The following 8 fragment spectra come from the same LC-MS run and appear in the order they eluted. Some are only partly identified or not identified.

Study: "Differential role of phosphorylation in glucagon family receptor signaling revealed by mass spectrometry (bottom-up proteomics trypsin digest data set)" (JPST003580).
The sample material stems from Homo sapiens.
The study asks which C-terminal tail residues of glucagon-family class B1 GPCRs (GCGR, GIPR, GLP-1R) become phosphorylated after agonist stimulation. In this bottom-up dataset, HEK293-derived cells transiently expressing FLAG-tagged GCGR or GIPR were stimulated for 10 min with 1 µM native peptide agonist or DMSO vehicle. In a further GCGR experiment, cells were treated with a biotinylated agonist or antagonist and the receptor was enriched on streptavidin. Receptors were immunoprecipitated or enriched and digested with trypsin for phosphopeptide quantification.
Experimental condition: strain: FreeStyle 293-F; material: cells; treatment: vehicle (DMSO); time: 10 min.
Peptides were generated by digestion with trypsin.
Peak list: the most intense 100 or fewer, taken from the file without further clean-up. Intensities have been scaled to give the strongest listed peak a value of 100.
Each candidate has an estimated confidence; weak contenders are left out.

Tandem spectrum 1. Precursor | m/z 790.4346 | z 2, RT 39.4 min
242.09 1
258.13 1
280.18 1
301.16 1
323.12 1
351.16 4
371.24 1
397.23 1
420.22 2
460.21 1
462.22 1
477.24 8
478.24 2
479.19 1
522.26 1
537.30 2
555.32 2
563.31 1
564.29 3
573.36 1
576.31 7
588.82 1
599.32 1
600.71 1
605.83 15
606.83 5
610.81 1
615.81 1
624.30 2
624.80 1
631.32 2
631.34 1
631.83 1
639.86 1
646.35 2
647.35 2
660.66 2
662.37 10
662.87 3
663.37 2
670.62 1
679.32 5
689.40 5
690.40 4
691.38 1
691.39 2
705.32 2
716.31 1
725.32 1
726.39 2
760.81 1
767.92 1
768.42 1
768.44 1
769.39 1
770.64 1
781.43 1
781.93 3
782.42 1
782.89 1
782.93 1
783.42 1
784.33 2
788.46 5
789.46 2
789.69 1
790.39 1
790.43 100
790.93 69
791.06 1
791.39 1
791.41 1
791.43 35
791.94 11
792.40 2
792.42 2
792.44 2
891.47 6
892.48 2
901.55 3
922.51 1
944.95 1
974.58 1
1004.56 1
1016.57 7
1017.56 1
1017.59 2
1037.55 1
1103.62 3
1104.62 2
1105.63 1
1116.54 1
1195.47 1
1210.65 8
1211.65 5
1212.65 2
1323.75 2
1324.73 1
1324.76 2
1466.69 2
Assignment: unassigned

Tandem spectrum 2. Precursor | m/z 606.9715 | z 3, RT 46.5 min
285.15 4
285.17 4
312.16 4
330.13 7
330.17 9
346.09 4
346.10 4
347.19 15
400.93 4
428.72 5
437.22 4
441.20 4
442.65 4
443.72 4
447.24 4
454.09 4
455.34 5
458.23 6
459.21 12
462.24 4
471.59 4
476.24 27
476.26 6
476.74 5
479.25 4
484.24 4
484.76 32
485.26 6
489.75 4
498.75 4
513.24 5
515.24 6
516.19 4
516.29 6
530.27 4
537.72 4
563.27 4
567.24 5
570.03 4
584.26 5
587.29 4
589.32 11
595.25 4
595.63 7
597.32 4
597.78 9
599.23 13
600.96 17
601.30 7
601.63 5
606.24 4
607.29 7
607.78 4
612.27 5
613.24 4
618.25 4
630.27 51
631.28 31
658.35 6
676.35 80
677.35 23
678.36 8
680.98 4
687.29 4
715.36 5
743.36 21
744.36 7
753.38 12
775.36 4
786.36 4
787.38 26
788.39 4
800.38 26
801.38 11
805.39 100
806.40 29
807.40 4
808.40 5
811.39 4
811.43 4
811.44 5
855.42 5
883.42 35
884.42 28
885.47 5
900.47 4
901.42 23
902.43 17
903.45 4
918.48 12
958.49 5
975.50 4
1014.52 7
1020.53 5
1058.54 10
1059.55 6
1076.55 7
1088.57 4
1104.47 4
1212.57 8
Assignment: (cam)-KVDDDLGTIESLEEAK
Assignment confidence: 0.55
Alternatives: KVD(cam)DDLGTIESLEEAK [0.05]; KVDD(cam)DLGTIESLEEAK [0.05]; other [0.35]
What each peak is (best match):
VDD internal	330.13
y3-NH3	330.17
DDD internal	346.09
y3	347.19
y4-H2O	458.23
y4-NH3	459.21
y4	476.24
b9-H2O++	498.75
b4	515.24
y10-NH3++	530.27
b10-H2O++	563.27
y5	589.32
prec-H2O+++	600.96
b5-H2O	612.27
b5-NH3	613.24
b5	630.27
b5 iso1	631.28
y6-H2O	658.35
y6	676.35
y6 iso1	677.35
y6 iso2	678.36
a6	715.36
b6	743.36
y7-H2O	787.38
b7	800.38
b7 iso1	801.38
y7	805.39
y7 iso1	806.40
y7 iso2	807.40
y15-H2O++	808.40
b8-H2O	883.42
b8-H2O iso1	884.42
y8-H2O	900.47
b8	901.42
b8 iso1	902.43
y8	918.48
b9	1014.52
y10-H2O	1058.54
y10-H2O iso1	1059.55
y10	1076.55
b11-H2O	1212.57

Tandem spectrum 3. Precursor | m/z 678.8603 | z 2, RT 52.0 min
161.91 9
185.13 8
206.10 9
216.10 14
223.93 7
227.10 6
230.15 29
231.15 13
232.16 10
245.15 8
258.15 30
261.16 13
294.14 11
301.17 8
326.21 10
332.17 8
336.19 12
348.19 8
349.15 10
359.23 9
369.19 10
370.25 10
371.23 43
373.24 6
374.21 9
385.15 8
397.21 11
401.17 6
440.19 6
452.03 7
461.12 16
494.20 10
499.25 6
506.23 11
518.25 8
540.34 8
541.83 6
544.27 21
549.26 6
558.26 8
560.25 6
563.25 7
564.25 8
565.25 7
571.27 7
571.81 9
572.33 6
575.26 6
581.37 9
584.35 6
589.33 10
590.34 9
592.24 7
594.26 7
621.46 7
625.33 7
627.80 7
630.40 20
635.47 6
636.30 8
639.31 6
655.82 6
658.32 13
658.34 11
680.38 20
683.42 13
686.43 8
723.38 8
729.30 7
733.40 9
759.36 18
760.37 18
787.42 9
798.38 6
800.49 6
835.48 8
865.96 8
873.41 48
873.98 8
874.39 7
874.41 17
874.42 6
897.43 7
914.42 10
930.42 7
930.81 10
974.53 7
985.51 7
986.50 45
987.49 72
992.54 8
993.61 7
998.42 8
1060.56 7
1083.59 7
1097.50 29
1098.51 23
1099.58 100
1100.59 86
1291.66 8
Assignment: (cam)-SLIINTFYSNK
Assignment confidence: 0.70
Alternatives: other [0.30]
What each peak is:
a2	230.15
b2	258.15
y2	261.16
y3	348.19
b3	371.23
y5	658.32
y6	759.36
y6 iso1	760.37
y7	873.41
y8	986.50
y9	1099.58
y9 iso1	1100.59

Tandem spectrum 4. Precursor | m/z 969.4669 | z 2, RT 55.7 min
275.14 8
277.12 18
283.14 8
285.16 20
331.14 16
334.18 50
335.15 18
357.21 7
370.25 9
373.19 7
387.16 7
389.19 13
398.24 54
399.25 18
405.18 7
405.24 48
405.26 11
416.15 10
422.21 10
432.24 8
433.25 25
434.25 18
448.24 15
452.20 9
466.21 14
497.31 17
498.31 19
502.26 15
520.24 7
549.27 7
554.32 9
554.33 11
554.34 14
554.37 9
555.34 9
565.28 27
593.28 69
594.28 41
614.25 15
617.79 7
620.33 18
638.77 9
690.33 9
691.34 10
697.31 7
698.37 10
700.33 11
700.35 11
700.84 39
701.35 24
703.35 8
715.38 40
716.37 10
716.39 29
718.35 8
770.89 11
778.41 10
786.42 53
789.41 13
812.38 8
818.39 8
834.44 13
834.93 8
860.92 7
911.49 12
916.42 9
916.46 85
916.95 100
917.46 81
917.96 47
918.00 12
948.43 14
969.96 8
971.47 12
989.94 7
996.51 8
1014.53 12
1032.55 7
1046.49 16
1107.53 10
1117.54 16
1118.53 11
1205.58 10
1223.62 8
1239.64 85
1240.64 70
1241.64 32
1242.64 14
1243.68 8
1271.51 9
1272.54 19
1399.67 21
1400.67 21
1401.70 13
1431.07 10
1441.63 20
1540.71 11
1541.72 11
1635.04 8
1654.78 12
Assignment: (cam)-VQLVGLDEESSEFIC(cam)R
Assignment confidence: 0.40
Alternatives: other [0.60]
What each peak is:
b2	285.16
y2	335.15
a3	370.25
b3	398.24
y3	448.24
b4	497.31
b5	554.33
y14-H2O++	818.39
b8	911.49
y10	1271.51
y12	1441.63
y13	1540.71

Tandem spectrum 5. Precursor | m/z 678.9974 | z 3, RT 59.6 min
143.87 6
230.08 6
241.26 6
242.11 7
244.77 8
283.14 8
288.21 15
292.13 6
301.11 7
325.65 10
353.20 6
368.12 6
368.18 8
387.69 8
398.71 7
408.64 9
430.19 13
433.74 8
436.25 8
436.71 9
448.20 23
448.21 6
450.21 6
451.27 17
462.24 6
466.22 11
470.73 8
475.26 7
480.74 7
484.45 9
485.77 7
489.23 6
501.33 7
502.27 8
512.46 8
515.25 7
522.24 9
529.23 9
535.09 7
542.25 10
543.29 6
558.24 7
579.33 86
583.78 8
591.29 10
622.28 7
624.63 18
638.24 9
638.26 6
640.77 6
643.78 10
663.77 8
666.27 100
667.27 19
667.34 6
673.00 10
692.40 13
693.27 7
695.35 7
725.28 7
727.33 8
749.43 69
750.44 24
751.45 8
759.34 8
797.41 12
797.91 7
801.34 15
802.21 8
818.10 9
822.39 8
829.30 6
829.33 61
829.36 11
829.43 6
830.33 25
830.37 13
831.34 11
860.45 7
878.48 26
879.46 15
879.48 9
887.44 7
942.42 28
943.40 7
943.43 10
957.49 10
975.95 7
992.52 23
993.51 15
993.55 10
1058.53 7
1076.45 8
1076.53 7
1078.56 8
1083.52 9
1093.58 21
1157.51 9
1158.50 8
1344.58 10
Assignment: HFYW(diox)YLTNEGIQYLR
Assignment confidence: 0.90
Theoretical neutral mass: 2033.9636 Da
Precursor mass error: +3.3 ppm
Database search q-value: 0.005
Source protein: Small ribosomal subunit protein eS10 (RPS10, P46783)
Protein's organism: Homo sapiens
Order taken from the database: H1-Y3, L14-R15
What each peak is:
y2	288.21
QY internal	292.13
NEG internal	301.11
b3-H2O	430.19
b3	448.20
y3	451.27
b7++	522.24
y4	579.33
b9++	643.78
b10-NH3++	663.77
b4	666.27
b4 iso1	667.27
prec-H2O+++	673.00
y5	692.40
y6	749.43
y6 iso1	750.44
a5	801.34
b5	829.33
b5 iso1	830.33
y7-H2O	860.45
y7	878.48
y7 iso1	879.48
b6	942.42
y8	992.52
y8 iso1	993.51
y9-NH3	1076.53
y9	1093.58
b8	1157.51
b8 iso1	1158.50

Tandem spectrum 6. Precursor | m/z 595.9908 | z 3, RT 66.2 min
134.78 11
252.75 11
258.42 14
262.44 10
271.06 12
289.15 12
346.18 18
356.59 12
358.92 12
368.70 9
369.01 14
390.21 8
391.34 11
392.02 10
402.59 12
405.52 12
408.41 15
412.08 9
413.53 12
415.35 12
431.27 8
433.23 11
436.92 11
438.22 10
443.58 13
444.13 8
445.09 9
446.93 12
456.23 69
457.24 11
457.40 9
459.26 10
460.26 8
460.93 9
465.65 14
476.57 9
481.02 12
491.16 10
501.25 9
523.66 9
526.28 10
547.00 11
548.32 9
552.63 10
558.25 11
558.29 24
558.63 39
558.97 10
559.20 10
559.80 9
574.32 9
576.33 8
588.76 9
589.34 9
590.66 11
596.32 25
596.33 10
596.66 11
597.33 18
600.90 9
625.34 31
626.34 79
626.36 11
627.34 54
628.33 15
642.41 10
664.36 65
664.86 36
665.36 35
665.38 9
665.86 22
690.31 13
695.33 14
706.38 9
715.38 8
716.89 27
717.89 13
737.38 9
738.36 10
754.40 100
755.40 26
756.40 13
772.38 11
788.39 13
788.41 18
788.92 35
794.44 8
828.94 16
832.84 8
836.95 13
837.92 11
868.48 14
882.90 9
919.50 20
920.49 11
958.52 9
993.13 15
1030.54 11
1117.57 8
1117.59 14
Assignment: LPFTPLSYIQGLSH(cam)R
Assignment confidence: 0.70
Alternatives: other [0.30]
What each peak is:
PFT internal	346.18
y6-H2O++	368.70
a4	431.27
y3-H2O	438.22
y3	456.23
y3 iso1	457.24
b4	459.26
y5	626.34
y5 iso1	627.34
y11++	664.36
y11++ iso1	664.86
y11++ iso2	665.36
y11++ iso3	665.86
y12-NH3++	706.38
y6-NH3	737.38
y6	754.40
y6 iso1	755.40
y6 iso2	756.40
y13++	788.41
y14++	836.95
b8	919.50
y8	1030.54
y9	1117.57

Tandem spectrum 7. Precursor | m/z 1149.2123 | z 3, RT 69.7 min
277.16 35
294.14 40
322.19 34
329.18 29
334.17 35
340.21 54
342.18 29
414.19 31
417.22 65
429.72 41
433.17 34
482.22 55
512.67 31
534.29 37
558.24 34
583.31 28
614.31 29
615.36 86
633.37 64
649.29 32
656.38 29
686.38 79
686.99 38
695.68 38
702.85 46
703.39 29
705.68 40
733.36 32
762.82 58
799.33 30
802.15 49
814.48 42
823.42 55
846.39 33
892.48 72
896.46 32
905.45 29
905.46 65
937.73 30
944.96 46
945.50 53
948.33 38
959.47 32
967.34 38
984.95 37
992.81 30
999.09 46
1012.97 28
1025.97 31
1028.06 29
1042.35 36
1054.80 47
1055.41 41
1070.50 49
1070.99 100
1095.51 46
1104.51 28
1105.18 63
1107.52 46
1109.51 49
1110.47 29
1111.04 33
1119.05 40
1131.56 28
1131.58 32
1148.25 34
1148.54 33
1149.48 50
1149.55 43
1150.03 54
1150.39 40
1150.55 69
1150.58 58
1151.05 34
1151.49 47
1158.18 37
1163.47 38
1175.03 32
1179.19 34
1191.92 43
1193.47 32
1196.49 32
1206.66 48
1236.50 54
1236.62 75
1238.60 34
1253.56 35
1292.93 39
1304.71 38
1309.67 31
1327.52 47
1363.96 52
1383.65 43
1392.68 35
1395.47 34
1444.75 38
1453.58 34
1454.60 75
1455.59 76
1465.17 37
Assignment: (cam)-YTIVVSATASDAAPLQYLAPYSGC(cam)SMGEYFR
Assignment confidence: 0.40
Alternatives: other [0.60]
What each peak is:
a2	294.14
y2	322.19
b3-H2O	417.22
b4	534.29
y13++	762.82
b8	892.48
b9-H2O	945.50
y10	1193.47
b12	1236.62
y12	1453.58

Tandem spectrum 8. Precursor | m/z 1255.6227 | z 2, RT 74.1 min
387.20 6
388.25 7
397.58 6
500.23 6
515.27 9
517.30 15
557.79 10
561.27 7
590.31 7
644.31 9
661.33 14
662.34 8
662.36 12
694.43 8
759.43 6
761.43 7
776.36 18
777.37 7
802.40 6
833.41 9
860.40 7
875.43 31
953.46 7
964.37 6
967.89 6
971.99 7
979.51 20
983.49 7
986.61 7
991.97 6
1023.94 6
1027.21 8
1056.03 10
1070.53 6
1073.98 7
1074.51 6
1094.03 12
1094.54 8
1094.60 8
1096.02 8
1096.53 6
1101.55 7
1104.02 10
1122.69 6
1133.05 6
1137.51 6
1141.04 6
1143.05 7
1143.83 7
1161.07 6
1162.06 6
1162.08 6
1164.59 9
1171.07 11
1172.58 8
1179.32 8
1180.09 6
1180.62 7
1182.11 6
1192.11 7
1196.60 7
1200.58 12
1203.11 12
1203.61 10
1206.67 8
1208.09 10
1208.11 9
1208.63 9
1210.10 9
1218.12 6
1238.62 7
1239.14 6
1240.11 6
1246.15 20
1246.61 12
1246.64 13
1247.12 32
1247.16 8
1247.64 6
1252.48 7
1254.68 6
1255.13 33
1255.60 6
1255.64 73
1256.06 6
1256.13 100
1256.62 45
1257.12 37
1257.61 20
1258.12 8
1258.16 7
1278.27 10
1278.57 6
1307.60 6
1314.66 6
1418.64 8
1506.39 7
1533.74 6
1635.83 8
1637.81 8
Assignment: (cam)-VGQTAFDVADEDILGYLEELQK
Assignment confidence: 0.40
Alternatives: other [0.60]
What each peak is:
y3	388.25
EELQ internal	500.23
y4	517.30
b6-NH3	644.31
b6	661.33
y6	759.43
b7	776.36
b7 iso1	777.37
b8	875.43
y8	979.51
prec-H2O++	1246.61
prec-NH3++	1247.12
b13	1418.64
y14	1635.83